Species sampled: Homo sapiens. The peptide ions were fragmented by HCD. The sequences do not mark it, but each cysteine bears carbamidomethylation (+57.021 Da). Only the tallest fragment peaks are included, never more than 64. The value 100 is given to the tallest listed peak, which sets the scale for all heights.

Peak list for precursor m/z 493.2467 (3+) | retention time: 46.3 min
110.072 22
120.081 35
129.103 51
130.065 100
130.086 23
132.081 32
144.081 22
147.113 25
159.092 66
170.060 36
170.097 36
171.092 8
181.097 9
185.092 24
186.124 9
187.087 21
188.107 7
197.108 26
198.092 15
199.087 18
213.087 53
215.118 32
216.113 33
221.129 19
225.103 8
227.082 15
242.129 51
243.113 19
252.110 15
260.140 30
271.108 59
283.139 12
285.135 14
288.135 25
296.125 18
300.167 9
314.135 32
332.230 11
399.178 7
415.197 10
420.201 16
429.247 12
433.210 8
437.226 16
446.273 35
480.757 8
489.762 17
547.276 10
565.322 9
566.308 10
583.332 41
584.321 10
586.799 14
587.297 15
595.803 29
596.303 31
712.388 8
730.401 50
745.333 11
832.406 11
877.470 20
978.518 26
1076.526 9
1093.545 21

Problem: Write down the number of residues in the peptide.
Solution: Length: 12 residues.

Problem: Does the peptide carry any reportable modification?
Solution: No reportable modification.

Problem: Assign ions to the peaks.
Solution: {"147.113": "y1 +K", "332.230": "y3 +GK", "446.273": "y4 +N", "583.332": "y5 +H", "730.401": "y6 +F", "877.470": "y7 +F", "978.518": "y8 +T", "489.762": "y8++", "1093.545": "y9 +D", "547.276": "y9++", "595.803": "y10++ +P", "288.135": "b2 +WT", "129.103": "y1-H2O", "130.086": "y1-NH3", "429.247": "y4-NH3", "566.308": "y5-NH3", "480.757": "y8-H2O++", "1076.526": "y9-NH3", "586.799": "y10-H2O++", "260.140": "a2", "296.125": "internal TPD-H2O", "300.167": "internal NGK", "314.135": "internal TPD", "399.178": "internal FHN", "437.226": "internal HNGK", "745.333": "internal PDTFFH", "110.072": "Imm-H", "120.081": "Imm-F", "159.092": "Imm-W", "587.297": "y10-H2O++ isotope", "596.303": "y10++ isotope"}

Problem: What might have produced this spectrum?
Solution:
1. WTPDTFFHNGKK (near certain, 99%)